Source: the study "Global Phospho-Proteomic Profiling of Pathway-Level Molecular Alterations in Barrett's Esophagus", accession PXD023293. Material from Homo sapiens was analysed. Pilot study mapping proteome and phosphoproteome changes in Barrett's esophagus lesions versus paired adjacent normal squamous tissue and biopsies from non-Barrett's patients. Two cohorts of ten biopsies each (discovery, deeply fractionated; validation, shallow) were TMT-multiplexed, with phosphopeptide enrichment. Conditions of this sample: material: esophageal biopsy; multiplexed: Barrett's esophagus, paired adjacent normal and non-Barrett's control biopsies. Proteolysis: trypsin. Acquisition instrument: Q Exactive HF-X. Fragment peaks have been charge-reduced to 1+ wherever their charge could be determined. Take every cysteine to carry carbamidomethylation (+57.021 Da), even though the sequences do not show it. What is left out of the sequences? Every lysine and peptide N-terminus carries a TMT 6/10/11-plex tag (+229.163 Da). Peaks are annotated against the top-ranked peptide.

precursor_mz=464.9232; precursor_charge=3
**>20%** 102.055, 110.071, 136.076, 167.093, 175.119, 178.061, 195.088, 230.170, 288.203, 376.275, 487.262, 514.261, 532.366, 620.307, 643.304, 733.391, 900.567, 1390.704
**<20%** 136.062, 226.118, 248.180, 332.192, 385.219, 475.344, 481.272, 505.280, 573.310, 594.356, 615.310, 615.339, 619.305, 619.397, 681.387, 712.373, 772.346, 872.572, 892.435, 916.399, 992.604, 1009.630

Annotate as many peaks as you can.
175.119 (y1); 487.262 (y4); 712.373 (y6); 481.272 (b3); 594.356 (b4); 681.387 (b5); 332.192 (b5-H2O^2+); 110.071 (imm(H)); 230.170 (cleaved tag)

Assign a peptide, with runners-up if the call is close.
HGGLSPQPSQR (prob. 0.99)